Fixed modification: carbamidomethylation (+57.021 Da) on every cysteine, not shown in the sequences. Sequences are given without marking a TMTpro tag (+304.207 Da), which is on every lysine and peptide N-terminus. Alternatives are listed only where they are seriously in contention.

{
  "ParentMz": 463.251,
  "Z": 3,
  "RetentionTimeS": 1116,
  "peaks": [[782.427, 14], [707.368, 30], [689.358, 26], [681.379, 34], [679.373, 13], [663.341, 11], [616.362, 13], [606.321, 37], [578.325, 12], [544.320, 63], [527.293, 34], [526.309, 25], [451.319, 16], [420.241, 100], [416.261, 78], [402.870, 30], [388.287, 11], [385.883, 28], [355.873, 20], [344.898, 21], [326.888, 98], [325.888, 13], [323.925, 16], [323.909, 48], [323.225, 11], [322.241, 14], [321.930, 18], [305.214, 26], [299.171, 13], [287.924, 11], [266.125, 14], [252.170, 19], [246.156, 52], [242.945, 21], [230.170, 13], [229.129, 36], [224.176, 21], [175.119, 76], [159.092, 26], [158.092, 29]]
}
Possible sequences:
1. DWTHQGIAR (confidence 99%)
Modifications: only the fixed ones; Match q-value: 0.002; Precursor neutral mass: 1386.731 Da
Peak identities: 175.12 = y1, 246.16 = y2, 416.26 = y4, 544.32 = y5, 681.38 = y6, 782.43 = y7, 420.24 = b1, 606.32 = b2, 707.37 = b3, 158.09 = y1-17, 229.13 = y2-17, 527.29 = y5-17, 689.36 = b3-18, 578.33 = a2, 679.37 = a3, 266.13 = internal-HQ, 299.17 = internal-QGI, 159.09 = imm(W), 305.21 = intact tag

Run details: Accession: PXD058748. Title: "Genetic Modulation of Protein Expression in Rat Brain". The sample material stems from Rattus norvegicus. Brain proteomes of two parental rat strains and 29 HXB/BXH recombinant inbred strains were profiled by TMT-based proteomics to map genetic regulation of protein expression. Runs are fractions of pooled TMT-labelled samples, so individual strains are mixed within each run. The sample: material: whole brain. Enzyme used for proteolysis: trypsin. The instrument was Orbitrap Fusion, and the fragmentation method was HCD.